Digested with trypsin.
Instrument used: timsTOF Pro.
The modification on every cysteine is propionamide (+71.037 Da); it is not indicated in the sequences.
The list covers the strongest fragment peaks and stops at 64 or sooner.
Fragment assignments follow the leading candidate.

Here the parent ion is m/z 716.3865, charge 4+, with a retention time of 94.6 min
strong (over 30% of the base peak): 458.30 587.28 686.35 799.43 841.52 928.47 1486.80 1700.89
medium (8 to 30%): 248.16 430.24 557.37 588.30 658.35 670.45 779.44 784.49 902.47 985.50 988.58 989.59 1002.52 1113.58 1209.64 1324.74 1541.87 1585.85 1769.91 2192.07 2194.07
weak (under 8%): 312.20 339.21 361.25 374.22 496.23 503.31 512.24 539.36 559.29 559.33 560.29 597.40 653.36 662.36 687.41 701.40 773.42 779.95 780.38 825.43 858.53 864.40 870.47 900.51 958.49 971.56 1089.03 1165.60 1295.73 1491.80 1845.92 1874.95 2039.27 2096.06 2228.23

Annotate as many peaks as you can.
y2 (248.16) | y3 (361.25) | y4 (458.30) | y5-H2O (539.36) | y5 (557.37) | a5 (559.29) | b5 (587.28) | int. PIYVD (588.30) | b12-H2O 2+ (653.36) | a6 (658.35) | b12 2+ (662.36) | y6 (670.45) | b6 (686.35) | y7 (784.49) | b7 (799.43) | y8 (841.52) | b8 (928.47) | y9-NH3 (971.56) | b9 (985.50) | y9 (988.58) | b10 (1113.58) | b13 (1486.80) | b14 (1585.85) | b15 (1700.89) | b16 (1874.95)

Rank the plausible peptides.
SRDVEVLEGKPIYVDCFGNLVPLTK
Probability: 99%

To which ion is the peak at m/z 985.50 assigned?
The identity of the m/z 985.50 peak is b9: the first 9 residues (SRDVEVLEG), charge 1+.

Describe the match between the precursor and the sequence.
We calculate m/z 716.3822, so the error is +6.0 ppm.